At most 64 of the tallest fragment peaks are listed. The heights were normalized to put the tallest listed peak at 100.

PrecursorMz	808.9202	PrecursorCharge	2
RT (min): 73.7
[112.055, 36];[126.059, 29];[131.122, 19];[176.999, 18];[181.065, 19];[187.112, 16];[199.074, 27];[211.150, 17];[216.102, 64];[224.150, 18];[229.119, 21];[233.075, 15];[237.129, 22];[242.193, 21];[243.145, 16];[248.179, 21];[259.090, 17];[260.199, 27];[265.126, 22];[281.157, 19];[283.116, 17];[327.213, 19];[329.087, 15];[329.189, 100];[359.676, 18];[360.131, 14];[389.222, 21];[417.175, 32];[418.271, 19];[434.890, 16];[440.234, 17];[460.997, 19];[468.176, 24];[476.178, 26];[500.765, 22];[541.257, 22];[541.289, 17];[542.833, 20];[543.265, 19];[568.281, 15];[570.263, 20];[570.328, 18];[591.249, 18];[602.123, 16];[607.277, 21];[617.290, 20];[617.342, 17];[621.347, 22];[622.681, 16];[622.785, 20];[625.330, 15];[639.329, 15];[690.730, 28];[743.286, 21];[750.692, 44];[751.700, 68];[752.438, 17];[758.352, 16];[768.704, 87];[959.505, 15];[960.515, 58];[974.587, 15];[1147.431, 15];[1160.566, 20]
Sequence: SQLQEATDELNQLK, 0.90
Chemical formula: C67H113N19O27
Precursor mass error: +12.7 ppm
Backbone bonds with an ion: 6 of 13
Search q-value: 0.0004
Measured neutral mass: 1615.826 Da
Assignments: 329.189: b_3; 216.102: b_2; 960.515: y_8; 199.074: b_2-NH3; 260.199: y_2; 242.193: y_2-H2O; 1160.566: y_10; 440.234: b_4-NH3; 758.352: b_7; 568.281: b_5-H2O; 639.329: b_6-H2O

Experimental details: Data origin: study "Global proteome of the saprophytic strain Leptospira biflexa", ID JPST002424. Conditions of this sample: organism: Leptospira biflexa; strain: serovar Patoc strain Patoc 1 (Paris); fraction: gel section 9. The peptides result from digestion with trypsin. Instrument: Q Exactive.